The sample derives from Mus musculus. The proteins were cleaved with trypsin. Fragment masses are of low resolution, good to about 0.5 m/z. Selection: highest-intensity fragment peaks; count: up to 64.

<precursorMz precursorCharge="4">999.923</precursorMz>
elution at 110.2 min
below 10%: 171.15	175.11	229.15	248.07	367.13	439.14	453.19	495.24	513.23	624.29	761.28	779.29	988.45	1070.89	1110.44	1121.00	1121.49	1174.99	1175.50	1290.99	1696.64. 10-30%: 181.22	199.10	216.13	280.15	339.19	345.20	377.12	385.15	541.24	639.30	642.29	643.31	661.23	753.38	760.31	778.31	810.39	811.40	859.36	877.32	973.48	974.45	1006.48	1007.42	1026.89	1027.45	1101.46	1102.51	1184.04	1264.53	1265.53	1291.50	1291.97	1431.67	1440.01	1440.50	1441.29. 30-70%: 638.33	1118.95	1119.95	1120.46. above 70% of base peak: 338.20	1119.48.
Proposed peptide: C(cam)SETGGSVVELPTVSQEPSGPSDSETDC(cam)MYGN(deam)GKDYR
Est. probability: 90%
Matched intensity: 58% | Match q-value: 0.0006 | Taxon: Mus musculus | Measured neutral mass: 3995.663 Da
Peaks accounted for: {"1119.48": "b(11)", "338.20": "y(2)", "638.33": "y(5)", "1118.95": "y(20)++", "973.48": "y(8)", "639.30": "y(5) isotope", "1006.48": "b(10)", "810.39": "y(7)", "1440.01": "y(26)++", "778.31": "b(8)", "760.31": "b(8)-H2O", "1264.53": "y(10)", "1265.53": "y(10) isotope", "753.38": "y(6)", "1291.50": "y(23)++", "859.36": "b(9)-H2O", "1101.46": "b(11)-H2O", "1007.42": "b(10) isotope", "877.32": "b(9)", "377.12": "b(3)", "811.40": "y(7) isotope", "1102.51": "b(11)-H2O isotope", "974.45": "y(8) isotope", "1026.89": "y(18)++", "661.23": "b(7)-H2O", "988.45": "b(10)-H2O", "1070.89": "y(19)++", "175.11": "y(1)", "779.29": "b(8) isotope", "453.19": "y(3)", "761.28": "b(8)-H2O isotope", "248.07": "b(2)", "1696.64": "y(14)"}